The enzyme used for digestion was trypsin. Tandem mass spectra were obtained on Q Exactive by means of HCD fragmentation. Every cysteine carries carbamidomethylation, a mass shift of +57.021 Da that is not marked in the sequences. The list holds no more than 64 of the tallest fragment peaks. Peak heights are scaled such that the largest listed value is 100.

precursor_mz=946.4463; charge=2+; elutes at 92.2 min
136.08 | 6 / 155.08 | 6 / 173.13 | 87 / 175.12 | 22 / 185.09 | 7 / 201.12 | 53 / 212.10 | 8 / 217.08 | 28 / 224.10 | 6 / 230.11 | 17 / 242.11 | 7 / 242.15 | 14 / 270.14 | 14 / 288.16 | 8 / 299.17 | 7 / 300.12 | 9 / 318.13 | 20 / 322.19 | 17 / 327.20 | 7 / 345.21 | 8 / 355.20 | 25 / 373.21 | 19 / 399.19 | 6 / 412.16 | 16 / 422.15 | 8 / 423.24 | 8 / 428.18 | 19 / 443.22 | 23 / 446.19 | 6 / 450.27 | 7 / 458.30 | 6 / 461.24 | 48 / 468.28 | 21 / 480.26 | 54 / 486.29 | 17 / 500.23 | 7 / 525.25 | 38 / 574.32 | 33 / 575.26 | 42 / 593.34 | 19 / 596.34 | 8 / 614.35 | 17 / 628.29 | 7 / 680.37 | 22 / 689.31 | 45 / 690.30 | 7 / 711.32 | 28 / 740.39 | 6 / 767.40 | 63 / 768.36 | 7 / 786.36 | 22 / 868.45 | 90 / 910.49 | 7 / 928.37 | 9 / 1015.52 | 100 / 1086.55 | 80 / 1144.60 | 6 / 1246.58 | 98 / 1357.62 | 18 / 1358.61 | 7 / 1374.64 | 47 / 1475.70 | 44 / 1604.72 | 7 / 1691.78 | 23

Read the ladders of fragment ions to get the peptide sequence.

Neutral mass 1890.878 Da (precursor m/z 946.4463, 2+).

y series, reading in from the C-terminus, initial value water plus a proton (19.018):
y1 175.12: +156.10 = R
y2 322.19: +147.07 = F
y3 423.24: +101.05 = T
y4 480.26: +57.02 = G
y5 593.34: +113.08 = L/I
y6 680.37: +87.03 = S
y7 767.40: +87.03 = S
y8 868.45: +101.05 = T
y9 1015.52: +147.07 = F
y10 1086.55: +71.03 = A
y11 1246.58: +160.03 = C(+57.02)
y12 1374.64: +128.06 = Q
y13 1475.70: +101.06 = T
y14 1604.72: +129.02 = E
Beyond the last y ion, up to the whole peptide (MH+): 287.17 = an unread stretch

The b ions, taken from the N-terminus, build up from a proton (1.007):
b2 201.12: +200.11 = a gap, perhaps L/I + S, or T + V
b3 288.16: +87.04 = S

Combined: <gap 200.11>SETQCAFTSSLGTFR. These steps give only the mass of each gap. L stands for leucine or isoleucine, which have the same mass.

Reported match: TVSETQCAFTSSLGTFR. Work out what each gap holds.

200.11 = TV (calculated 200.116)
The peptide's calculated mass is 1890.878 Da.

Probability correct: 99%
Peak annotations:
- 173.13: a2
- 175.12: y1
- 201.12: b2
- 212.10: int. TQ-H2O
- 217.08: int. SE
- 230.11: int. TQ
- 270.14: b3-H2O
- 288.16: b3
- 300.12: int. SET-H2O
- 318.13: int. SET
- 322.19: y2
- 399.19: b4-H2O
- 423.24: y3
- 446.19: int. SETQ
- 480.26: y4
- 500.23: b5-H2O
- 593.34: y5
- 628.29: b6-H2O
- 680.37: y6
- 767.40: y7
- 868.45: y8
- 1015.52: y9
- 1086.55: y10
- 1246.58: y11
- 1357.62: y12-NH3
- 1374.64: y12
- 1475.70: y13
- 1604.72: y14
- 1691.78: y15